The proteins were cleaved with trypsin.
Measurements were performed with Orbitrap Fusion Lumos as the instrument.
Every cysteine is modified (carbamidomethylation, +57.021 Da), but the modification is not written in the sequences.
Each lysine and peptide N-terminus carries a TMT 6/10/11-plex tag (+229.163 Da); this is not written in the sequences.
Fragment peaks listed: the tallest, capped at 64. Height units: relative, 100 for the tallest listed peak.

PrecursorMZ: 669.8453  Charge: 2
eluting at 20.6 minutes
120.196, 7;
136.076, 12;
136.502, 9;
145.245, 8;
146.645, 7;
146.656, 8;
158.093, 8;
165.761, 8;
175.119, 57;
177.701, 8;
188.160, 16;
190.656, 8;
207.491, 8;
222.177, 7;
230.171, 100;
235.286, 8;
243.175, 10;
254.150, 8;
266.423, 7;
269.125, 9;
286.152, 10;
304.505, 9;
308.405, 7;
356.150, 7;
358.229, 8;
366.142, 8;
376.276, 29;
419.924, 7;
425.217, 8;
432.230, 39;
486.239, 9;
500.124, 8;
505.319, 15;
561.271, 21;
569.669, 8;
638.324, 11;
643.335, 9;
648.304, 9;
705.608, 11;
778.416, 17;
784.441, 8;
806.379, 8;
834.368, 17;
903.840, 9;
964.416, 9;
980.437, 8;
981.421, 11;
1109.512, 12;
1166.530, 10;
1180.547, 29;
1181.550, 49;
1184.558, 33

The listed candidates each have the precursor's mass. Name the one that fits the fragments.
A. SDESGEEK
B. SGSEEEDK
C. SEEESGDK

A; SDESGEEK. Matched b and y ions per candidate: 7 for A, 1 for B and 1 for C.

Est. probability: 98%
Matched peaks: whole tag = 230.171, b2 = 432.230, y1 = 376.276, b3 = 561.271, b6 = 834.368, y5 = 778.416, y2 = 505.319, b4 = 648.304, a6 = 806.379